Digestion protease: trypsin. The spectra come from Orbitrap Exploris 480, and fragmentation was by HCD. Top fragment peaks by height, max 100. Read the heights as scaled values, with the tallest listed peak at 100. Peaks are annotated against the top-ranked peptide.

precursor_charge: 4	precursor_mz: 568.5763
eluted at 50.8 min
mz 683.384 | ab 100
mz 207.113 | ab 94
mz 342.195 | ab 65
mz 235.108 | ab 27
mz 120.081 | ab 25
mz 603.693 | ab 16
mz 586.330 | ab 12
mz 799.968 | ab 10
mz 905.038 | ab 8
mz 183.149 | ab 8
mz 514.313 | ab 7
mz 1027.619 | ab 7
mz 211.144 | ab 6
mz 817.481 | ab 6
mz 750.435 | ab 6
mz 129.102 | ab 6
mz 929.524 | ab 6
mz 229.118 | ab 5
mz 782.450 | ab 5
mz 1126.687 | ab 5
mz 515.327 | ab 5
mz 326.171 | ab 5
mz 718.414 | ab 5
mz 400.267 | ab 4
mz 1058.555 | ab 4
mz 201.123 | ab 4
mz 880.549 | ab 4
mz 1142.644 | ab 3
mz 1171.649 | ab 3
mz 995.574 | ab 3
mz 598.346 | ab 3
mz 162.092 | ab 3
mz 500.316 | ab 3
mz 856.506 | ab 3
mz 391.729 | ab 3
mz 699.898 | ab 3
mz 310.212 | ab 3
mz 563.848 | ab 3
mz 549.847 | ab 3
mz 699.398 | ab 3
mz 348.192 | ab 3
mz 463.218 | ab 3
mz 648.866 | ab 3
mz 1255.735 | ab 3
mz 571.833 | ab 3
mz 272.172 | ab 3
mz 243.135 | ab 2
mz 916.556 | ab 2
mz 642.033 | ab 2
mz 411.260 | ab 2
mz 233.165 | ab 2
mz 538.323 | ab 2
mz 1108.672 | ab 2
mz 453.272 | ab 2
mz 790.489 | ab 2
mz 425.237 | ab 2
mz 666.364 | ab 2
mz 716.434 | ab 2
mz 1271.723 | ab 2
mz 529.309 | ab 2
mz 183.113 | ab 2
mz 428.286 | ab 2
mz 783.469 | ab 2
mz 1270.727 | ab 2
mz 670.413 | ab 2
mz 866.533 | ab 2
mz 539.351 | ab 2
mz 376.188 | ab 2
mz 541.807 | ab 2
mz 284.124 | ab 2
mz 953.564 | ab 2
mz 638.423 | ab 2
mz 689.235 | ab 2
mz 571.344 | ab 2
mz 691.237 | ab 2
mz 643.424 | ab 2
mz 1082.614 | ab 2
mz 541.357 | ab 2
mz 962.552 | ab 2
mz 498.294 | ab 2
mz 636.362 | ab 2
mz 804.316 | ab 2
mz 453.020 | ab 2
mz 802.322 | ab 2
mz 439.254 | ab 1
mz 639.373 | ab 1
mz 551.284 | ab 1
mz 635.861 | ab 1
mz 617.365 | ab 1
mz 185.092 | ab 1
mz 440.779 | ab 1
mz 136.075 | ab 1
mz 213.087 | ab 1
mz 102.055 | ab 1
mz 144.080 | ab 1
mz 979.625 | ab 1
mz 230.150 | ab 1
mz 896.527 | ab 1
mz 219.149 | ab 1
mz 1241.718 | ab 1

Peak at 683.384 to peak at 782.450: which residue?
Gap of 99.066 observed, consistent with residue mass 99.068 for valine (V).

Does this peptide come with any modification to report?
None.

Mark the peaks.
  272.172 y2 +PR
  400.267 y3 +K
  529.309 y4 +E
  586.330 y5 +G
  683.384 y6 +P
  342.195 y6^2
  782.450 y7 +V
  391.729 y7^2
  929.524 y8 +F
  1058.555 y9 +E
  1171.649 y10 +L
  1270.727 y11 +V
  635.861 y11^2
  750.435 y13^2 +TK
  799.968 y14^2 +V
  856.506 y15^2 +I
  571.344 y15^3
  905.038 y16^2 +P
  603.693 y16^3
  962.552 y17^2 +D
  642.033 y17^3
  235.108 b2 +SF
  348.192 b3 +L
  463.218 b4 +D
  666.364 y6-17
  896.527 y16-17^2
  1082.614 b10-18
  207.113 a2
  183.113 internal-VT-18
  183.149 internal-PI-28
  185.092 internal-DP-28
  201.123 internal-VT
  211.144 internal-PI
  213.087 internal-DP
  229.118 internal-LD
  230.150 internal-TK
  243.135 internal-LE
  284.124 internal-PGE
  310.212 internal-PIV
  326.171 internal-LDP
  376.188 internal-FLD
  411.260 internal-PIVT
  425.237 internal-DPIV
  428.286 internal-VTKV
  439.254 internal-LDPI
  638.423 internal-PIVTKV
  102.055 Imm-E
  120.081 Imm-F
  636.362 y11^2 iso1
  1271.723 y11 iso1

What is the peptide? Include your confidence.
SFLDPIVTKVLEFVPGEKPR (99%)